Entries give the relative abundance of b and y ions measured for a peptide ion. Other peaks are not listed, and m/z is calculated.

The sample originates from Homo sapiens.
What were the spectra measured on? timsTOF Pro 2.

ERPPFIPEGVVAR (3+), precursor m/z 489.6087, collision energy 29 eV
286.151/363 b2
364.208/463 y7^2
383.204/923 b3
444.293/400 y4
501.314/543 y5
627.325/1000 b5
630.357/887 y6
727.410/820 y7
740.409/307 b6

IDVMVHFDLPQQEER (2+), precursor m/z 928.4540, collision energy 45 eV
304.162/744 y2
328.187/1000 b3
459.227/851 b4
689.321/155 y5
786.374/506 y6
899.458/500 y7
957.450/387 b8
1014.485/435 y8
1070.534/452 b9
1161.553/322 y9
1298.612/220 y10
1528.721/161 y12

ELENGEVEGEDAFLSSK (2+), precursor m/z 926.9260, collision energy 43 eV
321.177/1000 y3
372.177/252 b3
434.261/445 y4
486.219/653 b4
543.241/285 b5
581.329/307 y5
652.366/398 y6
672.284/281 b6
767.393/810 y7
771.352/296 b7
896.436/292 y8
900.395/153 b8
953.457/442 y9
957.416/248 b9
1082.500/350 y10
1181.568/135 y11
1310.611/175 y12
1367.633/106 y13
1419.591/427 b13
1481.675/296 y14

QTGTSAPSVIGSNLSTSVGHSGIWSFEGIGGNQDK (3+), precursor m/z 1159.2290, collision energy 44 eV
546.252/830 b6
618.284/604 y6
730.337/1000 b8
788.390/349 y8
941.469/698 b20^2
1151.533/773 y11
1344.649/538 b27^2
1465.718/773 y29^2

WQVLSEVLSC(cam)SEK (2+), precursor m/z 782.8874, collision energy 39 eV
315.145/901 b2
523.218/803 y4
527.298/1000 b4
610.250/765 y5
723.334/758 y6
822.403/364 y7
842.441/735 b7
951.445/856 y8
1038.477/417 y9
1202.587/364 b10
1250.630/515 y11

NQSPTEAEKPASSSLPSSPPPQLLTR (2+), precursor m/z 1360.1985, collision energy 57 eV
528.241/776 b5
657.284/168 b6
824.499/497 y7
857.364/524 b8
921.552/510 y8
985.458/461 b9
1192.668/1000 y11
1392.785/602 y13

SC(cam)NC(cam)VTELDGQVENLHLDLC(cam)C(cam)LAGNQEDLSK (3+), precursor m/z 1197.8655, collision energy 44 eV
522.144/1000 b4
621.212/678 b5
851.302/593 b7
890.421/898 y8
961.458/297 y9
964.386/398 b8
1234.573/831 y11
1507.688/76 y13

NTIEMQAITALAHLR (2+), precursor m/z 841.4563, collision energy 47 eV
288.203/260 y2
329.182/282 b3
425.262/287 y3
458.225/427 b4
496.299/179 y4
589.265/193 b5
609.383/182 y5
680.420/311 y6
717.324/118 b6
781.468/451 y7
788.361/236 b7
894.552/144 y8
901.445/44 b8
965.589/1000 y9
1002.492/83 b9
1093.648/193 y10
1224.688/98 y11
1353.731/103 y12
1466.815/169 y13